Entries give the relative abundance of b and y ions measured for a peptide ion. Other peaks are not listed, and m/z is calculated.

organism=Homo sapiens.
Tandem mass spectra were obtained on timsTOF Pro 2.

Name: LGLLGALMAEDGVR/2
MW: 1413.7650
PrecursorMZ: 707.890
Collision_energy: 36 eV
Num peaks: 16
284.197 100 b3
331.209 38 y3
397.281 25 b4
446.236 42 y4
454.302 25 b5
525.340 27 b6
575.278 12 y5
638.424 28 b7
646.315 41 y6
769.464 29 b8
777.356 23 y7
840.501 22 b9
890.440 47 y8
961.477 51 y9
1018.499 60 y10
1131.583 15 y11

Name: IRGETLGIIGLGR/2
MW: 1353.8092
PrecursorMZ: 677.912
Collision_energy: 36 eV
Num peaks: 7
456.257 99 b4
515.330 100 y5
727.410 74 b7
798.520 34 y8
953.578 31 b9
1010.599 73 b10
1085.631 64 y11

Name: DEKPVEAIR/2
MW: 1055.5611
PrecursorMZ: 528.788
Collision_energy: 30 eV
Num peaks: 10
245.077 16 b2
359.240 31 y3
470.225 13 b4
488.283 22 y4
569.293 27 b5
587.351 16 y5
684.404 100 y6
698.336 8 b6
812.499 17 y7
882.457 21 b8

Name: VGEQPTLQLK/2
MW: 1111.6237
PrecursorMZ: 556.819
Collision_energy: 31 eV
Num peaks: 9
260.197 43 y2
388.255 25 y3
414.198 31 b4
602.387 25 y5
699.440 100 y6
827.499 21 y7
853.441 21 b8
956.541 9 y8
1013.563 17 y9

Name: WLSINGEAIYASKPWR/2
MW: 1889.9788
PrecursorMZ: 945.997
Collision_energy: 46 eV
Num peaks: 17
300.171 42 b2
387.203 63 b3
458.251 100 y3
500.287 37 b4
586.346 74 y4
671.351 32 b6
673.378 35 y5
744.415 50 y6
800.394 44 b7
907.478 61 y7
984.515 43 b9
1020.562 37 y8
1091.600 29 y9
1220.642 29 y10
1277.664 46 y11
1391.707 34 y12
1591.823 23 y14

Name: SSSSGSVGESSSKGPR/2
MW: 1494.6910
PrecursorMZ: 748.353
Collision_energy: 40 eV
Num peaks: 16
329.193 99 y3
544.320 62 y5
631.352 100 y6
718.384 72 y7
847.427 61 y8
865.353 42 b10
904.448 73 y9
952.385 54 b11
1003.517 62 y10
1039.417 80 b12
1090.549 41 y11
1147.570 59 y12
1167.512 56 b13
1234.602 93 y13
1321.587 38 b15
1321.634 21 y14

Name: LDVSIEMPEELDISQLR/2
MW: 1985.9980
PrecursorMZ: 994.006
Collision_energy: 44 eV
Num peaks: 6
328.187 37 b3
503.294 100 y4
528.303 33 b5
1143.524 5 b10
1199.627 36 y10
1330.667 26 y11